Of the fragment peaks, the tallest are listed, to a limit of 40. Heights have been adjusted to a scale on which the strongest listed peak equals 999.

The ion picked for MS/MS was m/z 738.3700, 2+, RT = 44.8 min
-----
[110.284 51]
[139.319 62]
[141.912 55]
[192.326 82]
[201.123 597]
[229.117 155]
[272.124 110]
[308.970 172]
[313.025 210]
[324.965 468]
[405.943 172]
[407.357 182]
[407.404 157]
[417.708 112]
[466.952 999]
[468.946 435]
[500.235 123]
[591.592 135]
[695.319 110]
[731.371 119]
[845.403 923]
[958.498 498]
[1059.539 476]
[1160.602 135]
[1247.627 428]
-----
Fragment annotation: 958.498 [y_8], 1160.602 [y_10]
Candidate: EWTTLC[+57.0215]KGRDIP 60%
Observed mass: 1474.725 Da

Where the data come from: Material from Homo sapiens was analysed. Fragmented by HCD.